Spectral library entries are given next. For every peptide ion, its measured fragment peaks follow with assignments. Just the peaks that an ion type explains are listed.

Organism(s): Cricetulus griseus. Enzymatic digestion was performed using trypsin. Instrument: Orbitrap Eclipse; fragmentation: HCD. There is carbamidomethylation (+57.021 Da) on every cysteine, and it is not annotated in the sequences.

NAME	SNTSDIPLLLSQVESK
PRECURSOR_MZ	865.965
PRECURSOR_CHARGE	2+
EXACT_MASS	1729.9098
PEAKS
147.113/0.02 <y(1)>
201.124/0.02 <internal LS>
202.082/0.12 <b(2)>
211.144/0.03 <internal IP>
216.098/0.04 <internal NT>
234.145/0.03 <y(2)>
285.120/0.03 <b(3)-H2O>
286.104/0.05 <b(3)-NH3>
303.131/0.07 <b(3)>
304.114/0.06 <internal TSD>
324.229/0.03 <internal IPL>
363.188/0.03 <y(3)>
372.152/0.03 <b(4)-H2O>
437.313/0.02 <internal IPLL>
462.257/0.03 <y(4)>
487.179/0.14 <b(5)-H2O>
488.165/0.05 <b(5)-NH3>
505.190/0.17 <b(5)>
557.331/0.02 <y(10)²⁺>
590.279/0.04 <a(6)>
590.318/0.02 <y(5)>
600.264/0.10 <b(6)-H2O>
601.251/0.08 <b(6)-NH3>
618.275/0.09 <b(6)>
652.405/0.03 <internal PLLLSQ>
677.347/0.15 <y(6)>
790.432/0.11 <y(7)>
903.516/0.07 <y(8)>
1016.600/0.03 <y(9)>
1095.641/0.03 <y(10)-H2O>
1113.653/1.00 <y(10)>
1226.737/0.07 <y(11)>
1341.764/0.05 <y(12)>
1428.797/0.06 <y(13)>
Confidence: 99%

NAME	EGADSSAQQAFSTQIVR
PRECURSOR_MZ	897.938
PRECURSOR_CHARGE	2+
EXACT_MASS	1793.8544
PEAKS
175.119/0.24 <y(1)>
187.071/0.08 <b(2)>
203.066/0.03 <internal DS>
240.098/0.07 <b(3)-H2O>
244.093/0.05 <internal GAD>
258.109/0.06 <b(3)>
274.188/0.18 <y(2)>
331.125/0.04 <internal GADS>
355.125/0.23 <b(4)-H2O>
373.136/0.10 <b(4)>
387.272/0.16 <y(3)>
442.157/0.25 <b(5)-H2O>
460.168/0.07 <b(5)>
515.331/0.13 <y(4)>
529.190/0.07 <b(6)-H2O>
547.201/0.05 <b(6)>
580.316/0.04 <y(10)-H2O²⁺>
600.227/0.14 <b(7)-H2O>
616.379/0.20 <y(5)>
618.239/0.06 <b(7)>
703.411/0.69 <y(6)>
728.286/0.06 <b(8)-H2O>
746.297/0.07 <b(8)>
850.479/0.78 <y(7)>
856.345/0.06 <b(9)-H2O>
874.353/0.09 <b(9)>
921.517/1.00 <y(8)>
927.382/0.11 <b(10)-H2O>
945.392/0.08 <b(10)>
1031.565/0.03 <y(9)-H2O>
1032.549/0.12 <y(9)-NH3>
1049.575/0.94 <y(9)>
1159.623/0.03 <y(10)-H2O>
1160.608/0.17 <y(10)-NH3>
1177.634/0.73 <y(10)>
1231.646/0.06 <y(11)-NH3>
1248.671/0.51 <y(11)>
1318.678/0.06 <y(12)-NH3>
1335.703/0.38 <y(12)>
1422.736/0.21 <y(13)>
1537.762/0.06 <y(14)>
Confidence: 99%

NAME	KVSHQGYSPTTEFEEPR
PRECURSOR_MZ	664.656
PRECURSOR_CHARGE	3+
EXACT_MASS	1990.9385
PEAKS
171.113/0.09 <internal PT-CO>
175.119/0.06 <y(1)>
187.108/0.07 <internal VS>
199.108/0.08 <internal PT>
203.103/0.07 <internal TT>
225.099/0.08 <internal SH>
231.098/0.08 <internal TE>
255.146/0.07 <y(2)-NH3>
272.172/0.67 <y(2)>
400.707/0.10 <b(7)²⁺>
401.214/0.20 <y(3)>
435.218/0.15 <b(8)-H2O²⁺>
435.714/0.08 <b(8)-NH3²⁺>
444.223/0.28 <b(8)²⁺>
452.262/0.13 <b(4)>
483.744/0.07 <b(9)-H2O²⁺>
492.749/0.15 <b(9)²⁺>
530.258/0.40 <y(4)>
534.269/0.17 <b(10)-H2O²⁺>
543.274/0.16 <b(10)²⁺>
544.258/0.07 <y(9)-H2O²⁺>
553.263/0.42 <y(9)²⁺>
580.321/0.09 <b(5)>
584.792/0.19 <b(11)-H2O²⁺>
593.798/0.09 <b(11)²⁺>
596.779/0.08 <y(10)²⁺>
637.343/0.06 <b(6)>
649.313/0.16 <b(12)-H2O²⁺>
658.319/0.16 <b(12)²⁺>
677.326/1.00 <y(5)>
788.359/0.09 <y(6)-H2O>
800.406/0.26 <b(7)>
806.369/0.61 <y(6)>
859.443/0.06 <a(8)>
869.427/0.28 <b(8)-H2O>
887.438/0.68 <b(8)>
907.416/0.93 <y(7)>
1008.465/0.42 <y(8)>
1067.528/0.07 <b(10)-H2O>
1085.538/0.12 <b(10)>
1087.507/0.10 <y(9)-H2O>
1105.517/0.52 <y(9)>
1192.549/0.14 <y(10)>
1315.628/0.06 <b(12)>
Confidence: 99%

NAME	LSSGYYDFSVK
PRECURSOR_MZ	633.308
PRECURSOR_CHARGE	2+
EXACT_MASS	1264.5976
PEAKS
120.081/0.02 <imm(F)>
129.103/0.05 <y(1)-H2O>
130.087/0.04 <y(1)-NH3>
136.076/0.26 <imm(Y)>
145.061/0.03 <internal SG>
147.077/0.03 <internal SS-CO>
147.113/0.10 <y(1)>
173.129/0.48 <a(2)>
175.072/0.04 <internal SS>
183.113/0.13 <b(2)-H2O>
193.098/0.03 <internal GY-CO>
201.124/0.37 <b(2)>
221.093/0.02 <internal GY>
246.182/0.05 <y(2)>
263.103/0.02 <internal DF>
270.146/0.11 <b(3)-H2O>
290.115/0.12 <internal SGY-H2O>
308.125/0.07 <internal SGY>
327.167/0.03 <b(4)-H2O>
332.125/0.02 <internal DFS-H2O>
333.214/0.14 <y(3)>
350.136/0.02 <internal DFS>
395.158/0.04 <internal SSGY>
442.162/0.02 <internal YYD>
461.223/0.07 <y(7)²⁺>
480.283/0.26 <y(4)>
513.200/0.02 <internal YDFS>
524.245/0.24 <y(9)-H2O²⁺>
533.250/0.03 <y(9)²⁺>
567.761/0.03 <y(10)-H2O²⁺>
595.311/0.26 <y(5)>
758.374/0.69 <y(6)>
921.438/0.25 <y(7)>
978.459/0.46 <y(8)>
1047.481/0.05 <y(9)-H2O>
1065.491/1.00 <y(9)>
1134.514/0.07 <y(10)-H2O>
1152.523/0.63 <y(10)>
Confidence: 99%